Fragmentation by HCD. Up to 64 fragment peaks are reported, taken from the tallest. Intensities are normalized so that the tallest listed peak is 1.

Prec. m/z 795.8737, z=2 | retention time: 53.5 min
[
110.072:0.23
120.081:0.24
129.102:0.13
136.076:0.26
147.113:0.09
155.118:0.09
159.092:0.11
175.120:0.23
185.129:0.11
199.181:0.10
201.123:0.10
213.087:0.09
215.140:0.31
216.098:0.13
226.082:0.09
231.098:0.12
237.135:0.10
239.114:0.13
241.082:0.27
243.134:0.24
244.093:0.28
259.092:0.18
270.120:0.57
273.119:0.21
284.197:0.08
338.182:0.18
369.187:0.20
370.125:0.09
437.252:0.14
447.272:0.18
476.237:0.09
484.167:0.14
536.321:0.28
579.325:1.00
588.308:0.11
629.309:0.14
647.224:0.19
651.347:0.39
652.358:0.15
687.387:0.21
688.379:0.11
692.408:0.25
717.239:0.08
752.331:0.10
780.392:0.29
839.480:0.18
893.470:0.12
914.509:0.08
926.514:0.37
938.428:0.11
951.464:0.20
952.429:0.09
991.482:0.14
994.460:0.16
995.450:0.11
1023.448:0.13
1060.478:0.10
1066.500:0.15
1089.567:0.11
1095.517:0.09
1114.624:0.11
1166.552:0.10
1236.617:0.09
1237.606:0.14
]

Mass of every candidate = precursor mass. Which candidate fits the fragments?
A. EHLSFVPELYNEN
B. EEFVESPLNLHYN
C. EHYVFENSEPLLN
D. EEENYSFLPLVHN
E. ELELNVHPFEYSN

Answer: D

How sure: 99%
Matched peaks: 270.120 is y2+; 369.187 is y3+; 579.325 is y5+; 692.408 is y6+; 839.480 is y7+; 926.514 is y8+; 1089.567 is y9+; 259.092 is b2+; 241.082 is b2-H2O+; 370.125 is b3-H2O+; 484.167 is b4-H2O+; 647.224 is b5-H2O+; 231.098 is a2+; 447.272 is int(PLVH); 110.072 is Imm-H; 120.081 is Imm-F; 136.076 is Imm-Y